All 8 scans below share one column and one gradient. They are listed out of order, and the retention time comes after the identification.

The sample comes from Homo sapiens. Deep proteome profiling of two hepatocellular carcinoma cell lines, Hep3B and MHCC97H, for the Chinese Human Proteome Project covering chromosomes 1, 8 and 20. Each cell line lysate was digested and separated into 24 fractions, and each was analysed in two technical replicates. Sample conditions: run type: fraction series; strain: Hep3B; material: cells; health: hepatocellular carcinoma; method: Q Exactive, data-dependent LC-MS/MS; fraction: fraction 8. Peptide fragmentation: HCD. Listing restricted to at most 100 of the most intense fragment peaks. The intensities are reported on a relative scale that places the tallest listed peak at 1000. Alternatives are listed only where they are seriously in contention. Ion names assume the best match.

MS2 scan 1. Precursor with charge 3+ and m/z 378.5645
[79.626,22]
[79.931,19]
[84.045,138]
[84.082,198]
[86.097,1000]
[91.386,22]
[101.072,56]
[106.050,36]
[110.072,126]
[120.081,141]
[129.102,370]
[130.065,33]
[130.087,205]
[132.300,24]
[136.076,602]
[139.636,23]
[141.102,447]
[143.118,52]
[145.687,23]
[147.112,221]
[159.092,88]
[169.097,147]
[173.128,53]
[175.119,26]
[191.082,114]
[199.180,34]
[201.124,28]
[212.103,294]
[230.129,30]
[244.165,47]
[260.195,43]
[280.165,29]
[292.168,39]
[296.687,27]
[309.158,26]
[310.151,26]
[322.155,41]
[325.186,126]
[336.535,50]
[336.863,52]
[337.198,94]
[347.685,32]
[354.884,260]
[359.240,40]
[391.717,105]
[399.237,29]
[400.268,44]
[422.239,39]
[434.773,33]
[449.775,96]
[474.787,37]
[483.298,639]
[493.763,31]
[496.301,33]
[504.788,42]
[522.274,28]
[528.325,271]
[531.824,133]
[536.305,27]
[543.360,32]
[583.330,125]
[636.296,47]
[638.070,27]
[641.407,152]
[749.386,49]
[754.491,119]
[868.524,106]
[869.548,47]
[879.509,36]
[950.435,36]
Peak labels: y1 = 147.112; y2 = 244.165; y3 = 400.268; y4 = 528.325; y5 = 641.407; y6 = 754.491; y7 = 868.524; y7²⁺ = 434.773; y8²⁺ = 483.298; y9²⁺ = 531.824; y9³⁺ = 354.884; b2 = 169.097; y1-H2O = 129.102; y1-NH3 = 130.087; y8-NH3²⁺ = 474.787; a2 = 141.102; int PN = 212.103; int PPN = 309.158; int PNL = 325.186; int PPNL = 422.239; immonium Q-NH3 = 84.045; immonium K-NH3 = 84.082; immonium L/I = 86.097; immonium Q = 101.072
Leading candidate: APPNLIQRPK (99%)
Eluted at 18.0 min

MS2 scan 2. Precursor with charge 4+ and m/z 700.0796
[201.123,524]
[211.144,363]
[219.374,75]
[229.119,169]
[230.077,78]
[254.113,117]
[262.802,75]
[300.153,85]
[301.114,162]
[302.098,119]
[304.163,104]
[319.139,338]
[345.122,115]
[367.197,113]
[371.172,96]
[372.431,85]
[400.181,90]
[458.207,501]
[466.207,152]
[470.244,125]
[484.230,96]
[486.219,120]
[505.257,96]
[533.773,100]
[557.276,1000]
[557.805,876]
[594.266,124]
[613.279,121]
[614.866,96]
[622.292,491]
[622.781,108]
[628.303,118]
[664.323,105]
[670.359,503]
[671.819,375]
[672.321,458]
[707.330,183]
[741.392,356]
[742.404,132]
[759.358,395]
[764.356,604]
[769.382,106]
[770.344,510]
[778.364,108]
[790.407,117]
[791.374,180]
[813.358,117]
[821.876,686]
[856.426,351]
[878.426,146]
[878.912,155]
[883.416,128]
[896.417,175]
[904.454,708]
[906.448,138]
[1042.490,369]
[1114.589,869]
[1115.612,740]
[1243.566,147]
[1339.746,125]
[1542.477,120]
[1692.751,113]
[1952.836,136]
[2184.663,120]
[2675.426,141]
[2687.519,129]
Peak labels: y2 = 319.139; y3 = 466.207; y5 = 622.292; y6 = 759.358; y7 = 896.417; y8²⁺ = 484.230; y10 = 1243.566; y11²⁺ = 671.819; y12²⁺ = 707.330; y13²⁺ = 764.356; y14²⁺ = 821.876; y15²⁺ = 878.426; b3 = 345.122; b4 = 458.207; b5 = 557.276; b6 = 670.359; b7 = 741.392; b8 = 856.426; b10 = 1042.490; y10-H2O²⁺ = 613.279; y14-NH3²⁺ = 813.358; int DL-CO = 201.123; int DL = 229.119; int DN = 230.077; int LAD = 300.153; int DNA = 301.114; int DAD = 302.098; int PC(+57.02)I = 371.172; int DNAV = 400.181; int PC(+57.02)IV = 470.244; y11²⁺ isotope = 672.321
Leading candidate: SPC(+57.02)IVLADADLDNAVEFAHHGVFYH (99%)
Eluted at 45.4 min

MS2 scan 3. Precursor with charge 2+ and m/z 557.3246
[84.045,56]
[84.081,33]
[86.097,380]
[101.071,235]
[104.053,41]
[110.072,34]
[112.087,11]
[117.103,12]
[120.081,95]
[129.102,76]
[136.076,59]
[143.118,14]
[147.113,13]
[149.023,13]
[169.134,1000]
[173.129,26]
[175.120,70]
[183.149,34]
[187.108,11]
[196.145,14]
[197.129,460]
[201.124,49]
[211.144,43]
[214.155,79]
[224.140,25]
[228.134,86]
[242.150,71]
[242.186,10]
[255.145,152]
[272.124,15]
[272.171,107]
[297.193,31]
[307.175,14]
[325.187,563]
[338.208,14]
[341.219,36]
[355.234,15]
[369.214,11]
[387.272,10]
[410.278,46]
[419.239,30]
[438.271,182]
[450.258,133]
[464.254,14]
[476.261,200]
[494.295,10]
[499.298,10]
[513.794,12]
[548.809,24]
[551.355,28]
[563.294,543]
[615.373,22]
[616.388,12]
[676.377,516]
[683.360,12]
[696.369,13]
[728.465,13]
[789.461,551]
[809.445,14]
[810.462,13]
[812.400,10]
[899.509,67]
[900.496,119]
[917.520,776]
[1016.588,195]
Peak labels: y1 = 175.120; y2 = 272.171; y3 = 419.239; y4 = 476.261; y5 = 563.294; y6 = 676.377; y7 = 789.461; y8 = 917.520; y9 = 1016.588; b2 = 197.129; b3 = 325.187; b4 = 438.271; b5 = 551.355; y2-NH3 = 255.145; y8-H2O = 899.509; y8-NH3 = 900.496; y8-H2O²⁺ = 450.258; b3-H2O = 307.175; a2 = 169.134; a3 = 297.193; a4 = 410.278; parent-NH3²⁺ = 548.809; int LS-CO = 173.129; int LS = 201.124; int QL-CO = 214.155; int VQ = 228.134; int QL = 242.150; int VQL = 341.219; int QLL = 355.234; immonium Q-NH3 = 84.045; immonium L/I = 86.097; immonium Q = 101.071; immonium R-NH3 = 112.087; immonium F = 120.081
Leading candidate: PVQLLSGFPR (99%)
Eluted at 35.1 min

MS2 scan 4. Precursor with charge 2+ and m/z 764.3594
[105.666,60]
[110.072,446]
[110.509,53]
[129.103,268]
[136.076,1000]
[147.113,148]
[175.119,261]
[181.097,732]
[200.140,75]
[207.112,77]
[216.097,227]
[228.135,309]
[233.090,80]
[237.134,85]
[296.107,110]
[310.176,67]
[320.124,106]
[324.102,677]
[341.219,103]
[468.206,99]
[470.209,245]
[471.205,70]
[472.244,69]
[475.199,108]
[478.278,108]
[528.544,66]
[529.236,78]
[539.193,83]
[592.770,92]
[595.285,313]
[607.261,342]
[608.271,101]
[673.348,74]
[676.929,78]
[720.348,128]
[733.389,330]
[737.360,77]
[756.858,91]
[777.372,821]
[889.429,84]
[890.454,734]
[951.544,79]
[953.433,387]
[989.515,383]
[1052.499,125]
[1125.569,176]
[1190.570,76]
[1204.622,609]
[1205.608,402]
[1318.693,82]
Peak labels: y1 = 147.113; y2 = 310.176; y3 = 470.209; y4 = 607.261; y5 = 720.348; y6 = 777.372; y7 = 890.454; y8 = 989.515; y10 = 1204.622; b2 = 324.102; b4 = 539.193; y1-H2O = 129.103; a2 = 296.107; int QV-CO = 200.140; int SQ = 216.097; int QV = 228.135; int QVL = 341.219; int GLHC(+57.02) = 468.206; int C(+57.02)SQV = 475.199; immonium H = 110.072; immonium Y = 136.076
Leading candidate: YC(+57.02)SQVLGLHC(+57.02)YK (99%)
Eluted at 22.9 min

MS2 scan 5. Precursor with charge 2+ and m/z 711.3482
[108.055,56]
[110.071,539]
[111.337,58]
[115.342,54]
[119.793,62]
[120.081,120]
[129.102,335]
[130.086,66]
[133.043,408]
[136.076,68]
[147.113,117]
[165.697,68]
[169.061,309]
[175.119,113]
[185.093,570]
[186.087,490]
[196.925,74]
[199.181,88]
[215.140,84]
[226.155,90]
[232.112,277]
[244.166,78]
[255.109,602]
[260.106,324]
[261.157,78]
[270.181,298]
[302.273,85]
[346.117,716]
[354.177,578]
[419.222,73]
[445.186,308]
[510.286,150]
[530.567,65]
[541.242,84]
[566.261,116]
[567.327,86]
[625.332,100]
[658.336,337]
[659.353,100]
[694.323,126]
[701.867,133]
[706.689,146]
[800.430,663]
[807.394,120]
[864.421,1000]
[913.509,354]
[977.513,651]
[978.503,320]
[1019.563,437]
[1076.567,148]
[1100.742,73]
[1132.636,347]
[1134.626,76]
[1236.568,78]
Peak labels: y1 = 147.113; y2 = 261.157; y4 = 419.222; y5 = 566.261; y6 = 694.323; y7 = 807.394; y8 = 864.421; y9 = 977.513; y10 = 1076.567; b2 = 186.087; b3 = 346.117; b4 = 445.186; y1-H2O = 129.102; y1-NH3 = 130.086; y8-CH4SO = 800.430; y9-CH4SO = 913.509; b2-NH3 = 169.061; b5-NH3 = 541.242; int VIG = 270.181; immonium C(cam) = 133.043
Leading candidate: GQC(+57.02)VIGLQM(+15.99)GTNK (99%)
Eluted at 20.4 min

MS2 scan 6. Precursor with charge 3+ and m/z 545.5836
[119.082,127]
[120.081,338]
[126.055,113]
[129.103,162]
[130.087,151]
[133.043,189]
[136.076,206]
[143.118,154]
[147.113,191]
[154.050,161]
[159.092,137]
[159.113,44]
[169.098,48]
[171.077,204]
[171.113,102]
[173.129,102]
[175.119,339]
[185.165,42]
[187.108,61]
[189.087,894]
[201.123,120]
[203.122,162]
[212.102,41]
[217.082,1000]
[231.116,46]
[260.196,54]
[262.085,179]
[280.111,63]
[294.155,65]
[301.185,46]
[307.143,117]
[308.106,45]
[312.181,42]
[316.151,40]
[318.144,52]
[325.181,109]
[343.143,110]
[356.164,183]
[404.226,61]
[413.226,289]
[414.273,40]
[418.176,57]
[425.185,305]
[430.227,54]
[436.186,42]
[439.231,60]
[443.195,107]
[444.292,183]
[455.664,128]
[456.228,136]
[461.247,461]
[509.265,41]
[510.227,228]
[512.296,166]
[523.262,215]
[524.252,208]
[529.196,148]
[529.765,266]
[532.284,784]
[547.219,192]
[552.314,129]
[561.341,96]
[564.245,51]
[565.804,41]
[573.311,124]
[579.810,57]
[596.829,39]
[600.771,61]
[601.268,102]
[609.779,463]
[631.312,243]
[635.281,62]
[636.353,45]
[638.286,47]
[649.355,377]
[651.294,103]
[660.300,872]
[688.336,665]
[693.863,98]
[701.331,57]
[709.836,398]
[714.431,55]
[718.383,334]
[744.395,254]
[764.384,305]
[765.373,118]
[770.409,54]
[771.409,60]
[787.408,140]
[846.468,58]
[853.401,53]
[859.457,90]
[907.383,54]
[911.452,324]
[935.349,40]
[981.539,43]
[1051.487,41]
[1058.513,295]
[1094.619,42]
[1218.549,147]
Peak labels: y1 = 175.119; y2 = 312.181; y3 = 413.226; y4 = 512.296; y5 = 649.355; y5²⁺ = 325.181; y6 = 764.384; y7 = 911.452; y7²⁺ = 456.228; y8 = 1058.513; y8²⁺ = 529.765; y9 = 1218.549; y9²⁺ = 609.779; y10²⁺ = 660.300; y11²⁺ = 709.836; b2 = 217.082; b3 = 316.151; y9-H2O²⁺ = 600.771; y9-NH3²⁺ = 601.268; y10-H2O²⁺ = 651.294; a2 = 189.087; int VT-CO = 173.129; int VT = 201.123; int TC(+57.02) = 262.085; int C(+57.02)F-CO = 280.111; int C(+57.02)F = 308.106; immonium F = 120.081; immonium C(cam) = 133.043
Leading candidate: SEVTC(+57.02)FFDHVTHR (99%)
Eluted at 30.9 min

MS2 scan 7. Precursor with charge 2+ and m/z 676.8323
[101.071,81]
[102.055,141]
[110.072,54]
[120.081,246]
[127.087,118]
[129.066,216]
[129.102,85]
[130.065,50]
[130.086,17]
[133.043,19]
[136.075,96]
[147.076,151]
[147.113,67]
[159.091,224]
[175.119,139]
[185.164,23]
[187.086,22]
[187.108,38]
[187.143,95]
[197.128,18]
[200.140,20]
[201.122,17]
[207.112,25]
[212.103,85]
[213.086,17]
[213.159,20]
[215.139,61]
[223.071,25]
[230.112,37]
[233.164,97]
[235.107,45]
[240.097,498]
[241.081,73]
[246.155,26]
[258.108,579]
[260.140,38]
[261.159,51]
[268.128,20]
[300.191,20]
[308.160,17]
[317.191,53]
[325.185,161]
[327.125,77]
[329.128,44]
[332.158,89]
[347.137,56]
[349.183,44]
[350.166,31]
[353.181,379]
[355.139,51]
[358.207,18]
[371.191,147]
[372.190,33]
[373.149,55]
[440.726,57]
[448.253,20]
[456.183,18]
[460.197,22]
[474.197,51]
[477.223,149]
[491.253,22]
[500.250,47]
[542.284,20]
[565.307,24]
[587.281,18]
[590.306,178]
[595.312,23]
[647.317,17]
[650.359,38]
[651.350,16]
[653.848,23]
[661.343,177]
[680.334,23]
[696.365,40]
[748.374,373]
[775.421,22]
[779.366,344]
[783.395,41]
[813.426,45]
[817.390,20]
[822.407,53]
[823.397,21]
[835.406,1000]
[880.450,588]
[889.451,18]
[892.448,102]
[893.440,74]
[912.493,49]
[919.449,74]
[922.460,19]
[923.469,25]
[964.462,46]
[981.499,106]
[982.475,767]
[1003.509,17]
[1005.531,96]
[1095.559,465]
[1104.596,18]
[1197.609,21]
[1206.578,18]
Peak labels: y1 = 175.119; y2 = 246.155; y3 = 317.191; y4 = 477.223; y5 = 590.306; y6 = 661.343; y7 = 748.374; y8 = 835.406; y9 = 982.475; y10 = 1095.559; b2 = 258.108; b3 = 371.191; y4-NH3 = 460.197; y8-H2O = 817.390; y9-H2O = 964.462; b2-H2O = 240.097; b2-NH3 = 241.081; b3-H2O = 353.181; b4-H2O = 500.250; b5-H2O = 587.281; a1 = 102.055; a2 = 230.112; int FS-CO = 207.112; int LF-CO = 233.164; int FS = 235.107; int LF = 261.159; immonium Q = 101.071; immonium F = 120.081; immonium C(cam) = 133.043
Leading candidate: EQLFSSALC(+57.02)AAR (99%)
Eluted at 31.1 min

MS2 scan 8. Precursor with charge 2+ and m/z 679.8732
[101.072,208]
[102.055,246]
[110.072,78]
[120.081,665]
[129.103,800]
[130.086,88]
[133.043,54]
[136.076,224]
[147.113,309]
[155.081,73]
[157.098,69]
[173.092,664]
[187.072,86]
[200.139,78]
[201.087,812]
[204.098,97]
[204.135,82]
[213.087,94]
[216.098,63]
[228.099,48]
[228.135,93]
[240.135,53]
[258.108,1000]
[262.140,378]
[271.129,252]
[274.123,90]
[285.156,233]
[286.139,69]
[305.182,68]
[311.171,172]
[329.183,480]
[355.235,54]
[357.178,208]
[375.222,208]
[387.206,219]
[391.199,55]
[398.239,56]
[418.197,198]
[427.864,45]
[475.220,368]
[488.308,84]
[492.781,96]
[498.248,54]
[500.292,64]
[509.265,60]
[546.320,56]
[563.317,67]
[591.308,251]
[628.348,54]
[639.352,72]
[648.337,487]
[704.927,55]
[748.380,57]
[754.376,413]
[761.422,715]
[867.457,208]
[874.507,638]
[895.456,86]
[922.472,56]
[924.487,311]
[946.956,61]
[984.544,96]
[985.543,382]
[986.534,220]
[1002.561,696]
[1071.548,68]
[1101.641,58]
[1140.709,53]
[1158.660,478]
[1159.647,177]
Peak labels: y1 = 147.113; y2 = 262.140; y3 = 375.222; y4 = 488.308; y5 = 648.337; y6 = 761.422; y7 = 874.507; y8 = 1002.561; y9 = 1101.641; y10 = 1158.660; b2 = 201.087; b3 = 258.108; b4 = 357.178; y1-H2O = 129.103; y1-NH3 = 130.086; y8-NH3 = 985.543; y8-H2O²⁺ = 492.781; a2 = 173.092; a4 = 329.183; int GV = 157.098; int EG = 187.072; int VQ-CO = 200.139; int VQ = 228.135; int LC(+57.02) = 274.123; int GVQ = 285.156; int EGV = 286.139; int QLL = 355.235; int LLC(+57.02) = 387.206; int GVQL = 398.239; int LLC(+57.02)L = 500.292; immonium Q = 101.072; immonium E = 102.055; immonium C(cam) = 133.043
Leading candidate: AEGVQLLC(+57.02)LIDK (99%)
Eluted at 42.5 min